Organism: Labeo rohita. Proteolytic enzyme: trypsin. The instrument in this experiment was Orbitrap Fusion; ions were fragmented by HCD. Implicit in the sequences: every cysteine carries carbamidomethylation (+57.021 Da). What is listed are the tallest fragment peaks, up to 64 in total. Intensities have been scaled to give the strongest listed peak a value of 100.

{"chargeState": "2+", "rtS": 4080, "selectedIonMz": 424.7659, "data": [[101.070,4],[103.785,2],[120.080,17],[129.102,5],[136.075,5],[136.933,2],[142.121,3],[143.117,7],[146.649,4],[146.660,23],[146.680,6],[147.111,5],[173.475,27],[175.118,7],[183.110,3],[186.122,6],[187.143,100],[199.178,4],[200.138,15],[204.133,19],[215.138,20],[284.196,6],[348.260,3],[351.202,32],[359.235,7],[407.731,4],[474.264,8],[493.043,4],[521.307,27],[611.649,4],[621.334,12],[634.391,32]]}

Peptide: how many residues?
8 residues.

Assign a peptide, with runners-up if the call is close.
TIIGIFGK (prob. 0.99)

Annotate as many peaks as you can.
120.080 → immonium F
129.102 → y1-18
147.111 → y1
186.122 → y2-18
187.143 → a2
204.133 → y2
215.138 → b2
284.196 → internal IIG
351.202 → y3
521.307 → y5
634.391 → y6